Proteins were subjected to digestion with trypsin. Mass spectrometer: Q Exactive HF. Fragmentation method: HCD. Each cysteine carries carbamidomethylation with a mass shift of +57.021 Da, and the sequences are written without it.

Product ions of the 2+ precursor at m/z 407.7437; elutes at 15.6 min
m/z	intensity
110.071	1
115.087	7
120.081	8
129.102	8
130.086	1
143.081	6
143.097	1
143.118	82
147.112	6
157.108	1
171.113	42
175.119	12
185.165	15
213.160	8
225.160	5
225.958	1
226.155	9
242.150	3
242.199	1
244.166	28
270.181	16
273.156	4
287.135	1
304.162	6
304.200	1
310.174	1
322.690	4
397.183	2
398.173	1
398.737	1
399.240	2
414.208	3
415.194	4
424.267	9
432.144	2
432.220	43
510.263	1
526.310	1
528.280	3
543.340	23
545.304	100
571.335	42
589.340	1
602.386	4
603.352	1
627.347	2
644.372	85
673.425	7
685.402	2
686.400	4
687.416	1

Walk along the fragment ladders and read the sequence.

The precursor m/z of 407.7437 at charge 2+ translates to a neutral mass of 813.473 Da.

Here is the y series, read from the C-terminus and starting from water plus a proton (19.018):
y1 175.119: +156.101 = R
y2 304.162: +129.043 = E
y3 432.220: +128.058 = Q
y4 545.304: +113.084 = L/I
y5 644.372: +99.068 = V
Gap from the last y ion to MH+: 170.11 = a gap (could be A + V, or G + L/I, in either order)

b ions, from the N-terminus, starting at a proton (1.007):
b2 171.113: +170.106 = a gap (could be A + V, or G + L/I, in either order)
b3 270.181: +99.068 = V

Sequence with mass gaps: (170.106 Da)VLQER. Each L may be isoleucine.

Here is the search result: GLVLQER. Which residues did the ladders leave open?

- GL: calculated 170.106, observed 170.106
The peptide's calculated mass is 813.471 Da.

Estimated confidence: confident
Fragment assignments: 175.12 (y1), 304.16 (y2), 432.22 (y3), 545.30 (y4), 273.16 (y4(2+)), 644.37 (y5), 322.69 (y5(2+)), 171.11 (b2), 270.18 (b3), 157.11 (y1-H2O), 287.14 (y2-NH3), 414.21 (y3-H2O), 415.19 (y3-NH3), 528.28 (y4-NH3), 627.35 (y5-NH3), 143.12 (a2), 398.74 (precursor-H2O(2+)), 185.17 (int. LV-CO), 213.16 (int. LV), 242.15 (int. LQ)